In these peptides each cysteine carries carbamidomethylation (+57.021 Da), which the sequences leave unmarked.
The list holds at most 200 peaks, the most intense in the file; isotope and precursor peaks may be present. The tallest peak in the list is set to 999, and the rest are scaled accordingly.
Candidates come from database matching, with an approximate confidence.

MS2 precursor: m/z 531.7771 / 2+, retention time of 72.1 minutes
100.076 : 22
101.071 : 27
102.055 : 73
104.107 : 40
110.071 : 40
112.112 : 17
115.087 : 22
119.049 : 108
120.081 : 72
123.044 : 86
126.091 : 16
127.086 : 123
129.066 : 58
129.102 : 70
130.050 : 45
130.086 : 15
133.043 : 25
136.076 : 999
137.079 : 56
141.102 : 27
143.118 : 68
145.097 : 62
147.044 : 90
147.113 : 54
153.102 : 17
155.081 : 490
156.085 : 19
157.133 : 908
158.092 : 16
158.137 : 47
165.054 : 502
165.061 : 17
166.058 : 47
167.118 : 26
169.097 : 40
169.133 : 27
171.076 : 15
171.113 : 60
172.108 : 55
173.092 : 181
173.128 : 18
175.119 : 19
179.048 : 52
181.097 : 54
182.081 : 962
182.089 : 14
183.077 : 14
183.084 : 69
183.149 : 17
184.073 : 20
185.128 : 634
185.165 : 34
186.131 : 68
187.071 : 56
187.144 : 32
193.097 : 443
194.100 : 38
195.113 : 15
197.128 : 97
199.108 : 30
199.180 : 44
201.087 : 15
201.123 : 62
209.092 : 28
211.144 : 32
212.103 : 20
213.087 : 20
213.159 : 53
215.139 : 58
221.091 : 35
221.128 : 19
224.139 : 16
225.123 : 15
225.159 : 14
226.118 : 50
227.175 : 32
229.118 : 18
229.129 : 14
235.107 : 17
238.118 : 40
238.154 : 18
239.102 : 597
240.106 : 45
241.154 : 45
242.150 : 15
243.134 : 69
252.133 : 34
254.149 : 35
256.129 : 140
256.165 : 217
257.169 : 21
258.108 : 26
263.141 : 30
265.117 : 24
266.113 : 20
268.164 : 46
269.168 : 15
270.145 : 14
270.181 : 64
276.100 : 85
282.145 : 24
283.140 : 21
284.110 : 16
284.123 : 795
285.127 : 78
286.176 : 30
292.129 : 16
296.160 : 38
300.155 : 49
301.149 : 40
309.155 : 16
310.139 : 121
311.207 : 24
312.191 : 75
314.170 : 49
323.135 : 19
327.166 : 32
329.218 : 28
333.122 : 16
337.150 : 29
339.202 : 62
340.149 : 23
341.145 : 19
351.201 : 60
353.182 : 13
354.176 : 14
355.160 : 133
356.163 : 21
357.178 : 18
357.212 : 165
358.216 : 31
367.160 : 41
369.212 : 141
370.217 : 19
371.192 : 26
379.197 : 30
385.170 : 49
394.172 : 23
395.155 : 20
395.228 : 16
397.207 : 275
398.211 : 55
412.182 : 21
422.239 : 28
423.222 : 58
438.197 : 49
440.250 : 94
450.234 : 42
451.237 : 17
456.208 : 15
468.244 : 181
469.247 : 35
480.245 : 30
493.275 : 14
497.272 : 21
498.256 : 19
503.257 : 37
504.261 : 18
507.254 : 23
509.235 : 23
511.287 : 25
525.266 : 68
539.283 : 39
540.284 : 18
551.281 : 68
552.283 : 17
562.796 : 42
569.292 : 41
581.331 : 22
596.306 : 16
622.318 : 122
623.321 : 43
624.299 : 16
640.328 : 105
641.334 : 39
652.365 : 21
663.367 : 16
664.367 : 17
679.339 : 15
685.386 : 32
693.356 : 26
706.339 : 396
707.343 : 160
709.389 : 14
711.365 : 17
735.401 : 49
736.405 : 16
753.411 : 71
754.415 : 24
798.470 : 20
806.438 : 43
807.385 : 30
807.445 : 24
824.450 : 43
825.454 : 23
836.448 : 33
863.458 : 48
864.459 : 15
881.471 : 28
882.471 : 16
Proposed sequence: AIATPGEIAGY, probability 99%
PTMs: none
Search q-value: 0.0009
Peptide ends: one end was not made by the enzyme
Order taken from the database: A1-I2, P5-G6
Marked peaks:
int(AG-CO): 101.071
imm(E): 102.055
int(PG-CO): 127.086
int(AG): 129.066
imm(Y): 136.076
imm(Y) iso1: 137.079
int(AT-CO): 145.097
int(PG): 155.081
int(PG) iso1: 156.085
a2: 157.133
a2 iso1: 158.137
b2-H2O: 167.118
int(TP-CO): 171.113
int(AT): 173.092
int(TP-H2O): 181.097
y1: 182.081
y1 iso1: 183.084
b2: 185.128
b2 iso1: 186.131
int(GE): 187.071
int(TP): 199.108
int(EI-CO): 215.139
y2-H2O: 221.091
int(EI-H2O): 225.123
int(TPG-H2O): 238.118
b3-H2O: 238.154
y2: 239.102
y2 iso1: 240.106
int(IAG): 242.150
int(EI): 243.134
int(ATP-H2O): 252.133
int(TPG): 256.129
b3: 256.165
b3 iso1: 257.169
int(PGE-H2O): 266.113
int(IAT-H2O): 268.164
int(IAT-H2O) iso1: 269.168
int(ATP): 270.145
int(GEI-H2O): 282.145
int(PGE): 284.123
int(PGE) iso1: 285.127
int(IAT): 286.176
y3-H2O: 292.129
int(EIA-H2O): 296.160
int(GEI): 300.155
y3: 310.139
int(EIA): 314.170
int(ATPG): 327.166
a4: 329.218
b4-H2O: 339.202
b4: 357.212
b4 iso1: 358.216
int(GEIA): 371.192
int(TPGE): 385.170
int(PGEI): 397.207
int(PGEI) iso1: 398.211
y4: 423.222
int(PGEIA): 468.244
int(PGEIA) iso1: 469.247
b6-H2O: 493.275
b6: 511.287
int(PGEIAG): 525.266
b7-H2O: 622.318
b7-H2O iso1: 623.321
b7: 640.328
b7 iso1: 641.334
y7: 706.339
y7 iso1: 707.343
b8-H2O: 735.401
b8-H2O iso1: 736.405
b8: 753.411
b8 iso1: 754.415
b9-H2O: 806.438
y8: 807.385
b9-H2O iso1: 807.445
b9: 824.450
b9 iso1: 825.454
b10-H2O: 863.458
b10-H2O iso1: 864.459
b10: 881.471
b10 iso1: 882.471

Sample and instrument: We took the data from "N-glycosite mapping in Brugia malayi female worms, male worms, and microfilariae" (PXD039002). Material from Brugia malayi was analysed. Conditions of this sample: material: microfilariae; time: microfilariae; treatment: PNGase F deglycosylation in 18O water; extract: total tryptic peptides (no enrichment). Proteolysis was carried out with trypsin. Instrument and fragmentation method: Q Exactive, HCD.